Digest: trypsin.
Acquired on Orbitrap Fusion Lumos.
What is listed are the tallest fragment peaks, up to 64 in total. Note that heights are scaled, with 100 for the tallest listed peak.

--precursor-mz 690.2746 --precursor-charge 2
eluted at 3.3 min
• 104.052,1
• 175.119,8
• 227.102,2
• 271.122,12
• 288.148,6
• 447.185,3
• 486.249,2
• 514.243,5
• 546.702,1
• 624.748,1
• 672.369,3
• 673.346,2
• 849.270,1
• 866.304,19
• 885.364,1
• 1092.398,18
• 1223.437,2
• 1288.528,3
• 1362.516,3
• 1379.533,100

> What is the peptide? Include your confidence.
MRPEPGGC(cam)C(cam)C(cam)R (confidence 99%)

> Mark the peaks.
- 104.05: imm. M
- 175.12: y1
- 271.12: b2-NH3
- 288.15: b2
- 486.25: a4
- 514.24: b4
- 546.70: y9 2+
- 624.75: y10 2+
- 849.27: y7-NH3
- 866.30: y7
- 885.36: b8
- 1092.40: y9
- 1379.53: parent